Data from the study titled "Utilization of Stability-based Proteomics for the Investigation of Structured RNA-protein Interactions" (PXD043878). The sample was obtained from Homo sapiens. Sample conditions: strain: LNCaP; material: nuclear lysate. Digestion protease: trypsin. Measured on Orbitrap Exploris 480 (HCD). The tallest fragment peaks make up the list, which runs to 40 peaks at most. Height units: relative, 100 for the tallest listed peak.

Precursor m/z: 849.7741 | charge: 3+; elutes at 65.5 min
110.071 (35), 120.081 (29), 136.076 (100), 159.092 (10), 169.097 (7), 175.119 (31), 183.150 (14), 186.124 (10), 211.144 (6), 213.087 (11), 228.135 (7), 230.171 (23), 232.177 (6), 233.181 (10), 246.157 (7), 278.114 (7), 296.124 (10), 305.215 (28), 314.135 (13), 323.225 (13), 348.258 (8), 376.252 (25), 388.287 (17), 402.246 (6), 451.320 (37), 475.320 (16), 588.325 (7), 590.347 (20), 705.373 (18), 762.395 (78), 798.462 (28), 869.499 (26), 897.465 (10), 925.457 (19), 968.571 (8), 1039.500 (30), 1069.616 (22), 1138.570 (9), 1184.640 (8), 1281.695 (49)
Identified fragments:
- 175.119: y1 +R
- 402.246: y3 +NL
- 588.325: y4 +W
- 798.462: y6 +PI
- 869.499: y7 +A
- 968.571: y8 +V
- 1069.616: y9 +T
- 1184.640: y10 +D
- 1281.695: y11 +P
- 376.252: b1 +(+304.21)-A
- 475.320: b2 +V
- 590.347: b3 +D
- 705.373: b4 +D
- 762.395: b5 +G
- 925.457: b6 +Y
- 1039.500: b7 +N
- 1138.570: b8 +V
- 348.258: a1
- 897.465: a6
- 169.097: int(AP)
- 183.150: int(PI-CO)
- 211.144: int(PI)
- 213.087: int(PD)
- 228.135: int(VQ)
- 278.114: int(YN)
- 296.124: int(PDT-H2O)
- 314.135: int(PDT)
- 136.076: imm. Y
- 159.092: imm. W
- 305.215: tag ion
Candidates, best first:
- (+304.21)-AVDDGYNVQPDTVAPIWNLR [near certain, 99%]
Chemical formula: C108[13C]7H176N28[15N]2O35
Bond coverage: 17 of 19
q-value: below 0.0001
Protein: Sulfite oxidase, mitochondrial (SUOX, P51687)
Position in protein: 510-529
Observed mass: 2546.300 Da
Order not shown by the fragments: P15-I16, N18-L19